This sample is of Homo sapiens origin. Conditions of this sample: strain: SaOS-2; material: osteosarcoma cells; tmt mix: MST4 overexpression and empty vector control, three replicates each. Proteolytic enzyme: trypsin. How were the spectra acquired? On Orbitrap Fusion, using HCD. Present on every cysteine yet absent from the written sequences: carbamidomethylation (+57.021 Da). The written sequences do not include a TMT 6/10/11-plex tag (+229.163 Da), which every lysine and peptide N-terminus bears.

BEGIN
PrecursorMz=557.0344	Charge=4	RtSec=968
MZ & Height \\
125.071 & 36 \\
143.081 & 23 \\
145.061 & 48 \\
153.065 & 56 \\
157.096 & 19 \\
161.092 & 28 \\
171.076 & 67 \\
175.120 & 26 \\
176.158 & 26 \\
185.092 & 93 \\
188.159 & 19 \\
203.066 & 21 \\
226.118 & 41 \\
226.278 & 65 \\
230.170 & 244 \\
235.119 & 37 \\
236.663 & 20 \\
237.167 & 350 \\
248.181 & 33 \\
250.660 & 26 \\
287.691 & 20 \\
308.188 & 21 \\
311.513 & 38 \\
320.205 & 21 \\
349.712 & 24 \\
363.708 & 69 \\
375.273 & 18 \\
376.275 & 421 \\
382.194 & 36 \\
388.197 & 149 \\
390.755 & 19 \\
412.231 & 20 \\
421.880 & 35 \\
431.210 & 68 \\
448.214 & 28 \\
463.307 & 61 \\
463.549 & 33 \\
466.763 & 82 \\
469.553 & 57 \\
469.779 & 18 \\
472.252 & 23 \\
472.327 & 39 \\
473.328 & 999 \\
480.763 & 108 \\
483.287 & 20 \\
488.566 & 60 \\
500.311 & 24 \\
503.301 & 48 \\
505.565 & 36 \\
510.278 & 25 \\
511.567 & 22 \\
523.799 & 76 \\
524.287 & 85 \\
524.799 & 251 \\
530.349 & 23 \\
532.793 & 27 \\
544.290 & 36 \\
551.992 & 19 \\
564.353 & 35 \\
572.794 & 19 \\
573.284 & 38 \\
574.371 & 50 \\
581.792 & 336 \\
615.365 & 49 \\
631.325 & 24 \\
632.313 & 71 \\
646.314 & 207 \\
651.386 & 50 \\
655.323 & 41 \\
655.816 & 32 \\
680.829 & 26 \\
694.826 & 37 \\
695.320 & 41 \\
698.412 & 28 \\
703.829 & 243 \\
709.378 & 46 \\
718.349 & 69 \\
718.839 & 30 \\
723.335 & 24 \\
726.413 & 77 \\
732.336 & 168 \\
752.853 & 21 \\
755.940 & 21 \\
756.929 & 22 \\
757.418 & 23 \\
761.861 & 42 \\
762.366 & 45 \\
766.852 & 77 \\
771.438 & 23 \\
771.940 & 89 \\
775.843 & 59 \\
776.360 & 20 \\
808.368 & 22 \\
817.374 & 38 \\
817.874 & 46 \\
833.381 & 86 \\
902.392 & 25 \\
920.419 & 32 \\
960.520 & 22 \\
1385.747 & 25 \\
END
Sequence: NRPEPHSDEN[Deamidated]GSTTPK
Match probability: 99%
PTMs: deamidation on N10
Error: -1.8 ppm
Source protein: CCAAT/enhancer-binding protein zeta (CEBPZ, Q03701)
Residues: 143-158
Neutral mass: 2224.108 Da
Order not fixed by the main ion series: N1-R2, P3-E4, S7-D8, S12-T13
Fragment ions: y2 (473.33) | y1 (376.28) | y2^2 (237.17) | b8^2 (581.79) | cleaved tag (230.17) | b10^2 (703.83) | b9^2 (646.31) | b11^2 (732.34) | b8^3 (388.20) | b6^2 (480.76) | b12-H2O^2 (766.85) | b4 (726.41) | b4^2 (363.71) | b9^3 (431.21) | b11^3 (488.57) | b10^3 (469.55) | y3 (574.37) | GS internal (145.06) | b4-NH3 (709.38) | b13-H2O^2 M+1 (817.87) | b10-NH3^2 (695.32) | b13-H2O^2 (817.37) | b8-NH3^2 (573.28) | b10-H2O^2 (694.83) | PH internal (235.12) | a4 (698.41) | b2^2 (250.66) | b2 (500.31) | b11-H2O^2 (723.34) | b6-NH3^2 (472.25) | b6 (960.52) | SD internal (203.07) | y3^2 (287.69) | b2-NH3 (483.29) | b5^2 (412.23)